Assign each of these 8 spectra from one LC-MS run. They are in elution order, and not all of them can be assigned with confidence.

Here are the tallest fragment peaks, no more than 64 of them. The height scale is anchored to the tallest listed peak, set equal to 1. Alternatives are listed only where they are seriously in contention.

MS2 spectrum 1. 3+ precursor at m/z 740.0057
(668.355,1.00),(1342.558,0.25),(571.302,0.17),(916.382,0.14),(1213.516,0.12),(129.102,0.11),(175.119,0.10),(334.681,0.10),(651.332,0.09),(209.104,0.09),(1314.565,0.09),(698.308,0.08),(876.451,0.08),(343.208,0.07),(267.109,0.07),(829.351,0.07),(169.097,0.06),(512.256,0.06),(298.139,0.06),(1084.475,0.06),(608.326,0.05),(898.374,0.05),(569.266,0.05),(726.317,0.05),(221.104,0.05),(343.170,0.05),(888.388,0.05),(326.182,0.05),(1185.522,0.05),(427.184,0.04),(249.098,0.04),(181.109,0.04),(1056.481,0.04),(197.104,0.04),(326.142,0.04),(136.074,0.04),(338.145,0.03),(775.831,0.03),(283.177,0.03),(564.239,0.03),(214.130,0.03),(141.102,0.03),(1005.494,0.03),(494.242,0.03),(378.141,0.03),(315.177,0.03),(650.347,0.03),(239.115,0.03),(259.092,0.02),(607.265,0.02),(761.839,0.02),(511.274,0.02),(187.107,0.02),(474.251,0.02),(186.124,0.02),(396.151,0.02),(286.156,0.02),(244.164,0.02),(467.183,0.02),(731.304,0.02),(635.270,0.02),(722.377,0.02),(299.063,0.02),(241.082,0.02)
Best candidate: GREPEEMSPAEEHAPPMPAR - 99%
Identified fragments:
(668.355,1.00) y6,(1342.558,0.25) b12,(571.302,0.17) y5,(916.382,0.14) b8,(1213.516,0.12) b11,(129.102,0.11) unassigned,(175.119,0.10) y1,(334.681,0.10) y6++,(651.332,0.09) y6-NH3,(209.104,0.09) internal HA,(1314.565,0.09) a12,(698.308,0.08) b6,(876.451,0.08) y8,(343.208,0.07) y3,(267.109,0.07) internal EH,(829.351,0.07) b7,(169.097,0.06) internal PA,(512.256,0.06) unassigned,(298.139,0.06) internal PAE,(1084.475,0.06) b10,(608.326,0.05) unassigned,(898.374,0.05) b8-H2O,(569.266,0.05) b5,(726.317,0.05) unassigned,(221.104,0.05) unassigned,(343.170,0.05) b3,(888.388,0.05) a8,(326.182,0.05) y3-NH3,(1185.522,0.05) a11,(427.184,0.04) internal PAEE,(249.098,0.04) internal EH-H2O,(181.109,0.04) internal HA-CO,(1056.481,0.04) a10,(197.104,0.04) b2-NH3,(326.142,0.04) b3-NH3,(136.074,0.04) unassigned,(338.145,0.03) internal EHA,(775.831,0.03) b14++,(283.177,0.03) unassigned,(564.239,0.03) internal PAEEH,(214.130,0.03) b2,(141.102,0.03) internal PA-CO,(1005.494,0.03) y9,(494.242,0.03) y9-H2O++,(378.141,0.03) internal EEH-H2O,(315.177,0.03) a3,(650.347,0.03) unassigned,(239.115,0.03) internal EH-CO,(259.092,0.02) internal EE,(607.265,0.02) b11++,(761.839,0.02) unassigned,(511.274,0.02) unassigned,(187.107,0.02) unassigned,(474.251,0.02) y4,(186.124,0.02) unassigned,(396.151,0.02) internal EEH,(286.156,0.02) y5++,(244.164,0.02) unassigned,(467.183,0.02) unassigned,(731.304,0.02) b13-H2O++,(635.270,0.02) unassigned,(722.377,0.02) unassigned,(299.063,0.02) unassigned,(241.082,0.02) internal EE-H2O

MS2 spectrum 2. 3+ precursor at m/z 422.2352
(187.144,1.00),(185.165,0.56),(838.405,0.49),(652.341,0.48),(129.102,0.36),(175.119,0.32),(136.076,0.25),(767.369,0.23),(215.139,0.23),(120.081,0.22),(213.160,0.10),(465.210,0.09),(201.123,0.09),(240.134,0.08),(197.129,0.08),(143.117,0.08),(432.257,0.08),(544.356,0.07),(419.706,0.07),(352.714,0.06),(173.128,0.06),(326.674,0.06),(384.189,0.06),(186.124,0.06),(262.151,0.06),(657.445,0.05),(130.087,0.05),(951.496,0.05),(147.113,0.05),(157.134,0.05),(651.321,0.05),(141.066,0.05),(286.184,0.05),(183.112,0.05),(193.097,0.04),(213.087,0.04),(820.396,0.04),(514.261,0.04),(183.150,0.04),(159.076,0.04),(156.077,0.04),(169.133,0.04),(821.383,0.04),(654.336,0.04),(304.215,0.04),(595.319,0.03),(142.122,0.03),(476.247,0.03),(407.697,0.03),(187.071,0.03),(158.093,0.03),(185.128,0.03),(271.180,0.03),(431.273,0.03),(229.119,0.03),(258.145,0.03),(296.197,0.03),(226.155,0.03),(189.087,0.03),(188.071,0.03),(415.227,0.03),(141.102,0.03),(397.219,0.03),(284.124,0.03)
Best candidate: LVTLADGYEKR - 99%
Identified fragments:
(187.144,1.00) internal TL-CO,(185.165,0.56) a2,(838.405,0.49) y7,(652.341,0.48) y5,(129.102,0.36) unassigned,(175.119,0.32) y1,(136.076,0.25) immonium Y,(767.369,0.23) y6,(215.139,0.23) internal TL,(120.081,0.22) unassigned,(213.160,0.10) b2,(465.210,0.09) unassigned,(201.123,0.09) internal VT,(240.134,0.08) internal EK-H2O,(197.129,0.08) internal TL-H2O,(143.117,0.08) unassigned,(432.257,0.08) y3,(544.356,0.07) unassigned,(419.706,0.07) y7++,(352.714,0.06) unassigned,(173.128,0.06) internal VT-CO,(326.674,0.06) y5++,(384.189,0.06) y6++,(186.124,0.06) unassigned,(262.151,0.06) unassigned,(657.445,0.05) unassigned,(130.087,0.05) unassigned,(951.496,0.05) y8,(147.113,0.05) unassigned,(157.134,0.05) internal LA-CO,(651.321,0.05) unassigned,(141.066,0.05) unassigned,(286.184,0.05) y2-NH3,(183.112,0.05) internal VT-H2O,(193.097,0.04) unassigned,(213.087,0.04) unassigned,(820.396,0.04) y7-H2O,(514.261,0.04) unassigned,(183.150,0.04) unassigned,(159.076,0.04) internal AD-CO,(156.077,0.04) unassigned,(169.133,0.04) unassigned,(821.383,0.04) y7-NH3,(654.336,0.04) unassigned,(304.215,0.04) unassigned,(595.319,0.03) y4,(142.122,0.03) unassigned,(476.247,0.03) y8++,(407.697,0.03) unassigned,(187.071,0.03) internal AD,(158.093,0.03) y1-NH3,(185.128,0.03) internal LA,(271.180,0.03) unassigned,(431.273,0.03) unassigned,(229.119,0.03) unassigned,(258.145,0.03) internal EK,(296.197,0.03) b3-H2O,(226.155,0.03) unassigned,(189.087,0.03) unassigned,(188.071,0.03) unassigned,(415.227,0.03) y3-NH3,(141.102,0.03) unassigned,(397.219,0.03) unassigned,(284.124,0.03) unassigned

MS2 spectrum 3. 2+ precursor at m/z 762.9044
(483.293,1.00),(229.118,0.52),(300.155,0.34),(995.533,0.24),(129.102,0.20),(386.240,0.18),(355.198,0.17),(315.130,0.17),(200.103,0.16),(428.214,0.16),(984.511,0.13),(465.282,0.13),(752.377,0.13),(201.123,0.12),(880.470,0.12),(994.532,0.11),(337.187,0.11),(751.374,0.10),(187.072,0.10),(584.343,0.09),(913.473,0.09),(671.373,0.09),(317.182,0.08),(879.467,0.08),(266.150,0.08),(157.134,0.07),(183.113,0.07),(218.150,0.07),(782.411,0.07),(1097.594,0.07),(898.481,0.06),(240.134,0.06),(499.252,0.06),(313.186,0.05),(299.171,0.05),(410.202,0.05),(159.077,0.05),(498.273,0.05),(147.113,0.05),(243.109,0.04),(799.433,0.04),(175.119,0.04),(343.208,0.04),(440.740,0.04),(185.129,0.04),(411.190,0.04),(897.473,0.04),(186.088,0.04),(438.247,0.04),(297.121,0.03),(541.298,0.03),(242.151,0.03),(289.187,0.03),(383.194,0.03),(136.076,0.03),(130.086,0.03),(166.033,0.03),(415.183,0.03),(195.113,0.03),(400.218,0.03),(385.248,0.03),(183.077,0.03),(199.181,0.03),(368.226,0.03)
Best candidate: IDAQLANQSTPPAAK - 99%
Identified fragments:
(483.293,1.00) y5,(229.118,0.52) b2,(300.155,0.34) b3,(995.533,0.24) unassigned,(129.102,0.20) y1-H2O,(386.240,0.18) y4,(355.198,0.17) unassigned,(315.130,0.17) internal DAQ,(200.103,0.16) internal AQ,(428.214,0.16) b4,(984.511,0.13) y10,(465.282,0.13) unassigned,(752.377,0.13) unassigned,(201.123,0.12) a2,(880.470,0.12) unassigned,(994.532,0.11) unassigned,(337.187,0.11) internal PPAA,(751.374,0.10) unassigned,(187.072,0.10) internal DA,(584.343,0.09) y6,(913.473,0.09) y9,(671.373,0.09) y7,(317.182,0.08) unassigned,(879.467,0.08) unassigned,(266.150,0.08) internal PPA,(157.134,0.07) internal LA-CO,(183.113,0.07) unassigned,(218.150,0.07) y2,(782.411,0.07) y8-NH3,(1097.594,0.07) y11,(898.481,0.06) unassigned,(240.134,0.06) internal PAA,(499.252,0.06) unassigned,(313.186,0.05) internal AQL,(299.171,0.05) internal LAN,(410.202,0.05) b4-H2O,(159.077,0.05) internal DA-CO,(498.273,0.05) unassigned,(147.113,0.05) y1,(243.109,0.04) internal NQ,(799.433,0.04) y8,(175.119,0.04) unassigned,(343.208,0.04) unassigned,(440.740,0.04) unassigned,(185.129,0.04) internal LA,(411.190,0.04) b4-NH3,(897.473,0.04) unassigned,(186.088,0.04) internal AN,(438.247,0.04) unassigned,(297.121,0.03) unassigned,(541.298,0.03) b5,(242.151,0.03) internal QL,(289.187,0.03) y3,(383.194,0.03) internal STPP,(136.076,0.03) unassigned,(130.086,0.03) y1-NH3,(166.033,0.03) unassigned,(415.183,0.03) unassigned,(195.113,0.03) internal PP,(400.218,0.03) y8++,(385.248,0.03) unassigned,(183.077,0.03) unassigned,(199.181,0.03) unassigned,(368.226,0.03) y4-H2O

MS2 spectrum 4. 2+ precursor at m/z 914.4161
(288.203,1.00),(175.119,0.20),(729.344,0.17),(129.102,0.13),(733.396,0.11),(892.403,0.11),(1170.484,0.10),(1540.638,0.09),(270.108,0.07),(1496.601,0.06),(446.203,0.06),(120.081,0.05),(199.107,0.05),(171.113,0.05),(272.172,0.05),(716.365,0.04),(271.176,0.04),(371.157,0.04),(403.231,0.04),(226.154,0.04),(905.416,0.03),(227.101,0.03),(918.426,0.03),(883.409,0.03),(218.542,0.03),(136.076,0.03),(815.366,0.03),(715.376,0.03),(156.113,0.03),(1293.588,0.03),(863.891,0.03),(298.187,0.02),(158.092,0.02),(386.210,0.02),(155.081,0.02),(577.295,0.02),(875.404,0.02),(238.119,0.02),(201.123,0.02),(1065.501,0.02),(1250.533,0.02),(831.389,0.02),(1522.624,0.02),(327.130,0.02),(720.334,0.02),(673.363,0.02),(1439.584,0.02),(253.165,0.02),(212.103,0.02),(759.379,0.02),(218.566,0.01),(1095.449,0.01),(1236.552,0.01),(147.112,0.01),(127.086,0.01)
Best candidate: TPGDFGGNFSDSSRDIR - 90%
Identified fragments:
(288.203,1.00) y2,(175.119,0.20) y1,(729.344,0.17) y13++,(129.102,0.13) unassigned,(733.396,0.11) y6,(892.403,0.11) unassigned,(1170.484,0.10) unassigned,(1540.638,0.09) b15,(270.108,0.07) internal PGD,(1496.601,0.06) unassigned,(446.203,0.06) internal DSSR,(120.081,0.05) immonium F,(199.107,0.05) b2,(171.113,0.05) a2,(272.172,0.05) unassigned,(716.365,0.04) y6-NH3,(271.176,0.04) y2-NH3,(371.157,0.04) b4,(403.231,0.04) y3,(226.154,0.04) unassigned,(905.416,0.03) precursor-H2O++,(227.101,0.03) unassigned,(918.426,0.03) y8-NH3,(883.409,0.03) unassigned,(218.542,0.03) unassigned,(136.076,0.03) unassigned,(815.366,0.03) y15++,(715.376,0.03) y6-H2O,(156.113,0.03) unassigned,(1293.588,0.03) y12-NH3,(863.891,0.03) y16++,(298.187,0.02) unassigned,(158.092,0.02) y1-NH3,(386.210,0.02) unassigned,(155.081,0.02) internal PG,(577.295,0.02) unassigned,(875.404,0.02) unassigned,(238.119,0.02) b3-H2O,(201.123,0.02) unassigned,(1065.501,0.02) y9-NH3,(1250.533,0.02) unassigned,(831.389,0.02) y7-NH3,(1522.624,0.02) b15-H2O,(327.130,0.02) unassigned,(720.334,0.02) y13-H2O++,(673.363,0.02) unassigned,(1439.584,0.02) unassigned,(253.165,0.02) unassigned,(212.103,0.02) unassigned,(759.379,0.02) unassigned,(218.566,0.01) unassigned,(1095.449,0.01) b11,(1236.552,0.01) y11-NH3,(147.112,0.01) unassigned,(127.086,0.01) internal PG-CO

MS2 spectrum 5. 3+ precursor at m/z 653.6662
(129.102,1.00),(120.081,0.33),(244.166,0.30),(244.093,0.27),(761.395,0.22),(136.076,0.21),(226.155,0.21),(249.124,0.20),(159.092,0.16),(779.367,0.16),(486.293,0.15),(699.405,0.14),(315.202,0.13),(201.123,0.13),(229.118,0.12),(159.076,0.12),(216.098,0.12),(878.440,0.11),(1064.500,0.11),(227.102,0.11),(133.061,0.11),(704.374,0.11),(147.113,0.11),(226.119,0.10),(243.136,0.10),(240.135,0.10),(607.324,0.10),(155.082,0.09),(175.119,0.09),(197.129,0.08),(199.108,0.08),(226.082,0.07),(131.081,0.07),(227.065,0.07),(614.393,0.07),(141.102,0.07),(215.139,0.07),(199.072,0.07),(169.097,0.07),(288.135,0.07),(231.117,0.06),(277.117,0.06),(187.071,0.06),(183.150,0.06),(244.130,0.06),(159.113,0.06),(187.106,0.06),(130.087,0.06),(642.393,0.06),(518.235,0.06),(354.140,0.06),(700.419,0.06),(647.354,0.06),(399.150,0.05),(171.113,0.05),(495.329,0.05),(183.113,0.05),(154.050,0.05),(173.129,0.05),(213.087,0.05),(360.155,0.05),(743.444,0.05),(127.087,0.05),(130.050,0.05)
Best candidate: TGLKLEGPEDGTGGGFQAPK - 90%
Identified fragments:
(129.102,1.00) y1-H2O,(120.081,0.33) immonium F,(244.166,0.30) y2,(244.093,0.27) unassigned,(761.395,0.22) y8,(136.076,0.21) unassigned,(226.155,0.21) y2-H2O,(249.124,0.20) unassigned,(159.092,0.16) unassigned,(779.367,0.16) unassigned,(486.293,0.15) unassigned,(699.405,0.14) b7,(315.202,0.13) y3,(201.123,0.13) unassigned,(229.118,0.12) unassigned,(159.076,0.12) b2,(216.098,0.12) internal GTG,(878.440,0.11) unassigned,(1064.500,0.11) unassigned,(227.102,0.11) unassigned,(133.061,0.11) unassigned,(704.374,0.11) y7,(147.113,0.11) y1,(226.119,0.10) unassigned,(243.136,0.10) unassigned,(240.135,0.10) unassigned,(607.324,0.10) unassigned,(155.082,0.09) unassigned,(175.119,0.09) unassigned,(197.129,0.08) unassigned,(199.108,0.08) unassigned,(226.082,0.07) unassigned,(131.081,0.07) a2,(227.065,0.07) unassigned,(614.393,0.07) unassigned,(141.102,0.07) unassigned,(215.139,0.07) unassigned,(199.072,0.07) unassigned,(169.097,0.07) unassigned,(288.135,0.07) unassigned,(231.117,0.06) unassigned,(277.117,0.06) unassigned,(187.071,0.06) unassigned,(183.150,0.06) unassigned,(244.130,0.06) unassigned,(159.113,0.06) unassigned,(187.106,0.06) unassigned,(130.087,0.06) y1-NH3,(642.393,0.06) unassigned,(518.235,0.06) unassigned,(354.140,0.06) unassigned,(700.419,0.06) unassigned,(647.354,0.06) y6,(399.150,0.05) internal GPED,(171.113,0.05) unassigned,(495.329,0.05) b5-H2O,(183.113,0.05) unassigned,(154.050,0.05) unassigned,(173.129,0.05) unassigned,(213.087,0.05) unassigned,(360.155,0.05) unassigned,(743.444,0.05) unassigned,(127.087,0.05) unassigned,(130.050,0.05) unassigned

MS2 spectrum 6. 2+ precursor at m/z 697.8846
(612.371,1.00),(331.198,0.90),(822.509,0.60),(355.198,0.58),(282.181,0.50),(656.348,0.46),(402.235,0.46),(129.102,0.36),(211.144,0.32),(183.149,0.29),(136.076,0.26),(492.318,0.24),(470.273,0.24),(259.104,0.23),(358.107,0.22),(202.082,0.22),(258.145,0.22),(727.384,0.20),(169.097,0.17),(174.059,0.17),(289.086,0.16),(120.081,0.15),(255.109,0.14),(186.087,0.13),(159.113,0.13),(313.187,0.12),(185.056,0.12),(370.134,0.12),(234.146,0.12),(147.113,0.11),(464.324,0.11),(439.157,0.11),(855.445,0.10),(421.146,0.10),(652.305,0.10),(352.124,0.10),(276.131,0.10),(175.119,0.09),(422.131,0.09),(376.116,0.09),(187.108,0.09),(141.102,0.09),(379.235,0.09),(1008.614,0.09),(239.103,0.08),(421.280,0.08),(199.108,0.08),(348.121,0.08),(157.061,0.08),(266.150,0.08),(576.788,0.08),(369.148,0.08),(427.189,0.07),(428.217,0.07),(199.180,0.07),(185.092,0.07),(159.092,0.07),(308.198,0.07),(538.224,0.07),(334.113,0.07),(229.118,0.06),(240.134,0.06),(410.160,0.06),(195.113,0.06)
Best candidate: SNGQSVPIPIAPSK - 99%
Identified fragments:
(612.371,1.00) y6,(331.198,0.90) y3,(822.509,0.60) y8,(355.198,0.58) unassigned,(282.181,0.50) internal PIA,(656.348,0.46) unassigned,(402.235,0.46) y4,(129.102,0.36) y1-H2O,(211.144,0.32) unassigned,(183.149,0.29) unassigned,(136.076,0.26) unassigned,(492.318,0.24) internal PIPIA,(470.273,0.24) unassigned,(259.104,0.23) b3,(358.107,0.22) unassigned,(202.082,0.22) b2,(258.145,0.22) unassigned,(727.384,0.20) unassigned,(169.097,0.17) unassigned,(174.059,0.17) unassigned,(289.086,0.16) unassigned,(120.081,0.15) unassigned,(255.109,0.14) unassigned,(186.087,0.13) unassigned,(159.113,0.13) unassigned,(313.187,0.12) y3-H2O,(185.056,0.12) b2-NH3,(370.134,0.12) b4-NH3,(234.146,0.12) y2,(147.113,0.11) y1,(464.324,0.11) unassigned,(439.157,0.11) unassigned,(855.445,0.10) unassigned,(421.146,0.10) unassigned,(652.305,0.10) b7-H2O,(352.124,0.10) unassigned,(276.131,0.10) unassigned,(175.119,0.09) unassigned,(422.131,0.09) unassigned,(376.116,0.09) unassigned,(187.108,0.09) unassigned,(141.102,0.09) unassigned,(379.235,0.09) internal PIAP,(1008.614,0.09) y10,(239.103,0.08) unassigned,(421.280,0.08) internal PIPI,(199.108,0.08) unassigned,(348.121,0.08) unassigned,(157.061,0.08) unassigned,(266.150,0.08) unassigned,(576.788,0.08) unassigned,(369.148,0.08) b4-H2O,(427.189,0.07) unassigned,(428.217,0.07) unassigned,(199.180,0.07) unassigned,(185.092,0.07) unassigned,(159.092,0.07) unassigned,(308.198,0.07) internal PIP,(538.224,0.07) unassigned,(334.113,0.07) unassigned,(229.118,0.06) unassigned,(240.134,0.06) unassigned,(410.160,0.06) unassigned,(195.113,0.06) unassigned

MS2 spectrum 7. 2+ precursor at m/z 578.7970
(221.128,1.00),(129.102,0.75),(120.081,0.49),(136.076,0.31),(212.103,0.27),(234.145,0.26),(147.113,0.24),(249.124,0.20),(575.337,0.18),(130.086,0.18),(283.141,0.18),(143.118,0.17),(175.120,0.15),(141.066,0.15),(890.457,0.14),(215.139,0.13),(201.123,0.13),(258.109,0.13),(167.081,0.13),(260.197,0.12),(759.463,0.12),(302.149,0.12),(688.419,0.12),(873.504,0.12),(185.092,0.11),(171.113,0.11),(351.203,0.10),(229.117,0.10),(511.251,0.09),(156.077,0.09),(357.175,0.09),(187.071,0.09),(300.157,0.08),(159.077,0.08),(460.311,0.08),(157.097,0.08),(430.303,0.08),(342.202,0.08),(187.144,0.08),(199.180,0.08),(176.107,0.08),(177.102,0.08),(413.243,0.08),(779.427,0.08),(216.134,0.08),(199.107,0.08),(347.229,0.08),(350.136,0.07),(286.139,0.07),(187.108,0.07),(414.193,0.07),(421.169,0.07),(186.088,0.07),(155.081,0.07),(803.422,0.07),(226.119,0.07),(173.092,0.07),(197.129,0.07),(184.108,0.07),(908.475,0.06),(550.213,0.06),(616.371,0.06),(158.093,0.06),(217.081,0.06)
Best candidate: TFEYADAVIK - 99%
Identified fragments:
(221.128,1.00) a2,(129.102,0.75) y1-H2O,(120.081,0.49) immonium F,(136.076,0.31) immonium Y,(212.103,0.27) unassigned,(234.145,0.26) unassigned,(147.113,0.24) y1,(249.124,0.20) b2,(575.337,0.18) unassigned,(130.086,0.18) y1-NH3,(283.141,0.18) unassigned,(143.118,0.17) unassigned,(175.120,0.15) unassigned,(141.066,0.15) unassigned,(890.457,0.14) y8-H2O,(215.139,0.13) unassigned,(201.123,0.13) unassigned,(258.109,0.13) internal ADA,(167.081,0.13) unassigned,(260.197,0.12) y2,(759.463,0.12) unassigned,(302.149,0.12) unassigned,(688.419,0.12) unassigned,(873.504,0.12) unassigned,(185.092,0.11) unassigned,(171.113,0.11) unassigned,(351.203,0.10) unassigned,(229.117,0.10) unassigned,(511.251,0.09) unassigned,(156.077,0.09) unassigned,(357.175,0.09) internal ADAV,(187.071,0.09) unassigned,(300.157,0.08) unassigned,(159.077,0.08) unassigned,(460.311,0.08) unassigned,(157.097,0.08) unassigned,(430.303,0.08) y4,(342.202,0.08) unassigned,(187.144,0.08) unassigned,(199.180,0.08) unassigned,(176.107,0.08) unassigned,(177.102,0.08) unassigned,(413.243,0.08) unassigned,(779.427,0.08) y7,(216.134,0.08) unassigned,(199.107,0.08) unassigned,(347.229,0.08) unassigned,(350.136,0.07) internal YAD,(286.139,0.07) internal DAV,(187.108,0.07) unassigned,(414.193,0.07) unassigned,(421.169,0.07) internal YADA,(186.088,0.07) unassigned,(155.081,0.07) unassigned,(803.422,0.07) unassigned,(226.119,0.07) unassigned,(173.092,0.07) unassigned,(197.129,0.07) unassigned,(184.108,0.07) unassigned,(908.475,0.06) y8,(550.213,0.06) unassigned,(616.371,0.06) y6,(158.093,0.06) unassigned,(217.081,0.06) unassigned
Likely interfering peptide: ADPNAIDLISK, charge 2, m/z 578.81; its peaks: 187.071: b2; 234.145: y2; 347.229: y3; 460.311: y4; 575.337: y5; 759.463: y7; 873.504: y8

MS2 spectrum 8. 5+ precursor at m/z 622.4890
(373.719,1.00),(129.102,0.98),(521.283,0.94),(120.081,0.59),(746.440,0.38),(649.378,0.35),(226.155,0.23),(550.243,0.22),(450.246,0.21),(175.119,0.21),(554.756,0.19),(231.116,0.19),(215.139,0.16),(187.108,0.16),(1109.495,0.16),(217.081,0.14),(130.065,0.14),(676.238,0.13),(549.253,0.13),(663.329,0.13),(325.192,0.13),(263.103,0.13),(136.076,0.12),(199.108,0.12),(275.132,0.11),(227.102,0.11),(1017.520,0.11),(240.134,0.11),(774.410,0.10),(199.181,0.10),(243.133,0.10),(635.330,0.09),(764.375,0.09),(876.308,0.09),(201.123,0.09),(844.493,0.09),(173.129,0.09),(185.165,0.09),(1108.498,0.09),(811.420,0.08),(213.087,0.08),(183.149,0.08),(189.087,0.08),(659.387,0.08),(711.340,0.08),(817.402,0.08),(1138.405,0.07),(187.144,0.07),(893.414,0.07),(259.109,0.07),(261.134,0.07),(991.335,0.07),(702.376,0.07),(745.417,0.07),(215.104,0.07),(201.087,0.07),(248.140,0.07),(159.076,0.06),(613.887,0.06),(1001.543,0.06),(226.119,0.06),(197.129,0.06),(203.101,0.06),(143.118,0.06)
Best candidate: QFGPHLTETDVFDAEKDDSDDPKAFQR - 60%
Identified fragments:
(373.719,1.00) y6++,(129.102,0.98) unassigned,(521.283,0.94) y4,(120.081,0.59) immonium F,(746.440,0.38) unassigned,(649.378,0.35) y5,(226.155,0.23) internal PK,(550.243,0.22) b5-NH3,(450.246,0.21) y3,(175.119,0.21) y1,(554.756,0.19) b10-H2O++,(231.116,0.19) unassigned,(215.139,0.16) internal LT,(187.108,0.16) internal DV-CO,(1109.495,0.16) b10-NH3,(217.081,0.14) internal TD,(130.065,0.14) unassigned,(676.238,0.13) unassigned,(549.253,0.13) b5-H2O,(663.329,0.13) b6-NH3,(325.192,0.13) y5++,(263.103,0.13) internal FD,(136.076,0.12) unassigned,(199.108,0.12) unassigned,(275.132,0.11) b5-H2O++,(227.102,0.11) unassigned,(1017.520,0.11) unassigned,(240.134,0.11) unassigned,(774.410,0.10) unassigned,(199.181,0.10) unassigned,(243.133,0.10) unassigned,(635.330,0.09) unassigned,(764.375,0.09) b7-NH3,(876.308,0.09) unassigned,(201.123,0.09) unassigned,(844.493,0.09) unassigned,(173.129,0.09) unassigned,(185.165,0.09) unassigned,(1108.498,0.09) b10-H2O,(811.420,0.08) unassigned,(213.087,0.08) internal DP,(183.149,0.08) unassigned,(189.087,0.08) internal TD-CO,(659.387,0.08) unassigned,(711.340,0.08) y12++,(817.402,0.08) unassigned,(1138.405,0.07) unassigned,(187.144,0.07) internal LT-CO,(893.414,0.07) b8-NH3,(259.109,0.07) b2-NH3,(261.134,0.07) unassigned,(991.335,0.07) unassigned,(702.376,0.07) unassigned,(745.417,0.07) unassigned,(215.104,0.07) internal DV,(201.087,0.07) internal AE,(248.140,0.07) a2,(159.076,0.06) unassigned,(613.887,0.06) unassigned,(1001.543,0.06) unassigned,(226.119,0.06) unassigned,(197.129,0.06) internal LT-H2O,(203.101,0.06) unassigned,(143.118,0.06) unassigned

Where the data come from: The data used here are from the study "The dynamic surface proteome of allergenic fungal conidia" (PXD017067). Sample conditions: organism: Alternaria alternata; material: resting conidia. The digesting enzyme was trypsin. The spectra were recorded on Q Exactive.